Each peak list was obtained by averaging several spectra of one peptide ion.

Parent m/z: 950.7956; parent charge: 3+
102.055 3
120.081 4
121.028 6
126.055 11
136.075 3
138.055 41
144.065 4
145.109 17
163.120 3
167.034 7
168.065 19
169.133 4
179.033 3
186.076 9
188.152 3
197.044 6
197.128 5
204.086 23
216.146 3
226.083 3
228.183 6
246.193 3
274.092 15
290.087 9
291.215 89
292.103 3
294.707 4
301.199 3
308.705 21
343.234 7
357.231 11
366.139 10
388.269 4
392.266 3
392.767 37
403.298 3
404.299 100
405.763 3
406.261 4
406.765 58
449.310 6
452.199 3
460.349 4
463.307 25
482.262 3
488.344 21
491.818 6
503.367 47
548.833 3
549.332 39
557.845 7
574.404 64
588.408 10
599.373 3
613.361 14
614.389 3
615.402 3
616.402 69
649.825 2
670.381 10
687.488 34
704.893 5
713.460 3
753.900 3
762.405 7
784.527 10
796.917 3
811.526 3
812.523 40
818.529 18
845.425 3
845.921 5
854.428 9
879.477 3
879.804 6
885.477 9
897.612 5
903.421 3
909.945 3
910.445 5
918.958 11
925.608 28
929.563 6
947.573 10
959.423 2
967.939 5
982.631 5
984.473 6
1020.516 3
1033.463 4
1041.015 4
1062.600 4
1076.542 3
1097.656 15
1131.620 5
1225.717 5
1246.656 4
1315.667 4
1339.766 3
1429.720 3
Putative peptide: (itraq4)-AK(itraq4)QPVIGDQNS(ph)DS(ph)DEMLAVLK(itraq4)
Probability: 0.99
Formula: C107[13C]9H198N29[15N]3O44P2S; Calculated monoisotopic mass: 2849.3649 Da; Intensity explained: 70%; Bond coverage: 18 of 20; From protein: Transcriptional regulator ATRX (Atrx, Q61687); Protein positions: 707-727
Assignments: 102.06 [Imm-E]; 145.11 [cleaved tag]; 169.13 [internal PV-CO]; 188.15 [a1]; 197.13 [internal PV]; 216.15 [b1]; 291.22 [y1]; 308.71 [b3 2+]; 357.23 [b4 2+]; 404.30 [y2]; 406.77 [b5 2+]; 460.35 [a2]; 463.31 [b6 2+]; 482.26 [internal PVIGD]; 488.34 [b2]; 491.82 [b7 2+]; 503.37 [y3]; 549.33 [b8 2+]; 574.40 [y4]; 588.41 [a3]; 599.37 [b3-NH3]; 613.36 [b9 2+]; 616.40 [b3]; 670.38 [b10 2+]; 687.49 [y5]; 704.89 [b11-H3PO4 2+]; 713.46 [b4]; 762.41 [b12-H3PO4 2+]; 784.53 [a5]; 812.52 [b5]; 818.53 [y6]; 897.61 [a6]; 903.42 [b14-H3PO4 2+]; 925.61 [b6]; 929.56 [y7-H2O]; 947.57 [y7]; 967.94 [b15-H3PO4 2+]; 982.63 [b7]; 1033.46 [b16-H3PO4 2+]; 1062.60 [y8]; 1097.66 [b8]; 1131.62 [y9-H3PO4]; 1225.72 [b9]; 1246.66 [y10-H3PO4]; 1339.77 [b10]

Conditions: The sample comes from Mus musculus. Precursors were fragmented using HCD.